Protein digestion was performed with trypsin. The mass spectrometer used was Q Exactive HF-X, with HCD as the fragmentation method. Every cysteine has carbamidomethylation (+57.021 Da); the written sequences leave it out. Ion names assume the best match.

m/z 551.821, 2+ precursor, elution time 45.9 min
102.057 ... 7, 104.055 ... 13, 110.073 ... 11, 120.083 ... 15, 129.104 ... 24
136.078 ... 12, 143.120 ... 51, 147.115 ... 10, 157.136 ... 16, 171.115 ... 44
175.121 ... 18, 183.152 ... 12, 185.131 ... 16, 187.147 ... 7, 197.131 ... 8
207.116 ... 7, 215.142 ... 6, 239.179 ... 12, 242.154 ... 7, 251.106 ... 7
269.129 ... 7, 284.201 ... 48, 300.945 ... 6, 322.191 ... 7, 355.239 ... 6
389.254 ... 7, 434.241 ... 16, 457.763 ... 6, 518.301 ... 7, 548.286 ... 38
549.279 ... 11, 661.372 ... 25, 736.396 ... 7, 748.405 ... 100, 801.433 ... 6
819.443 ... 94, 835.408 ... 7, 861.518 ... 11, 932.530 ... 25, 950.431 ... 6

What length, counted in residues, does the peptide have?
A total of 11 residues.

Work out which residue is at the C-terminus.
Arginine, written R.

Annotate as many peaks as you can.
143.120 [a2], 157.136 [internal LA-CO], 171.115 [b2], 175.121 [y1], 185.131 [internal LA], 284.201 [b3], 355.239 [b4], 434.241 [y4], 457.763 [y9-H2O 2+], 548.286 [y5], 661.372 [y6], 748.405 [y7], 801.433 [y8-H2O], 819.443 [y8], 932.530 [y9]

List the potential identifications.
GLLASLNSTAR (very high)

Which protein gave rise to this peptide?
Formate acetyltransferase (pflB, A0AAW8RFT6, Carnobacterium divergens), residues 637 to 647; number of other genes with the same peptide: 1.